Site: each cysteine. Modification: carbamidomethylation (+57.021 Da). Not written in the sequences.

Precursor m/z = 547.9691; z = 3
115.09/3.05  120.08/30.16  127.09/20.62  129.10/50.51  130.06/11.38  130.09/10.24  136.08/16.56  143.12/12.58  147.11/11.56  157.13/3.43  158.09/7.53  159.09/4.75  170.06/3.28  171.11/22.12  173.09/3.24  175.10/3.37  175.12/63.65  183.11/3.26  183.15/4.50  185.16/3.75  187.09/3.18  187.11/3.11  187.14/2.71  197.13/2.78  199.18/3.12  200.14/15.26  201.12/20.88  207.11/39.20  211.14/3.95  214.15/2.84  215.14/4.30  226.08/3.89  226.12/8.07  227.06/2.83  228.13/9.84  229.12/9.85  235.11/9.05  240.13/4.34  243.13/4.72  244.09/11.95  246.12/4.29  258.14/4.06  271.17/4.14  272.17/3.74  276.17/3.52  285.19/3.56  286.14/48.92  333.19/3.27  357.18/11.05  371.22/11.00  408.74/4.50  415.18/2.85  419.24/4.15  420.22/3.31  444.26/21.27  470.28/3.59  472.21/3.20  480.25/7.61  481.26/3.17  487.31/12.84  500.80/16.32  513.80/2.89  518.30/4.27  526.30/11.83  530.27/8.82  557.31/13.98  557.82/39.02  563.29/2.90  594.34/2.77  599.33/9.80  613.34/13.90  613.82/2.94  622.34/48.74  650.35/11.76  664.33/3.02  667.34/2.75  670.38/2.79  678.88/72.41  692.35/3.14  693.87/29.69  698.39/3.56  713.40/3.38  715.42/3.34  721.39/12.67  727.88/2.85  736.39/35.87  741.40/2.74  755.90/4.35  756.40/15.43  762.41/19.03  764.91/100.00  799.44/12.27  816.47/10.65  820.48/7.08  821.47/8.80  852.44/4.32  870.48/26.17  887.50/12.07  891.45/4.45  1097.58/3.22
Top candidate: LGDLENIATVEVGRR (prob. 99%)
Modified residues: none
Chemical formula: C69H120N22O24
Precursor mass error: +0.5 ppm
Intensity explained: 59%
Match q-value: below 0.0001
Protein: C1q domain-containing protein (DPMN_162616, A0A9D4IUK5)
Protein positions: 118-132
Precursor neutral mass: 1640.885 Da
Order taken from the database: V10-E11, V12-R14
Explained peaks: a2 143.12, y1-NH3 158.09, b2 171.11, AT internal 173.09, y1 175.12, TV-H2O internal 183.11, NI-CO internal 200.14, TV internal 201.12, LE-CO internal 215.14, EN-H2O internal 226.08, NI internal 228.13, DL internal 229.12, LE internal 243.13, EN internal 244.09, a3 258.14, b3 286.14, LEN internal 357.18, y7++ 408.74, GDLE internal 415.18, y8++ 444.26, y4-NH3 470.28, DLEN internal 472.21, y4 487.31, y9++ 500.80, y10++ 557.82, y5-NH3 599.33, y11-H2O++ 613.34, y11-NH3++ 613.82, y11++ 622.34, y12++ 678.88, y6-NH3 698.39, y6 715.42, y13-NH3++ 727.88, y13++ 736.39, y14-H2O++ 755.90, y14++ 764.91, y7-NH3 799.44, y7 816.47, y8-NH3 870.48, y8 887.50

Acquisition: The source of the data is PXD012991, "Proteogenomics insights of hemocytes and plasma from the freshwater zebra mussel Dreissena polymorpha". Organism: Dreissena polymorpha. Cleavage enzyme: trypsin. Spectra from Q Exactive.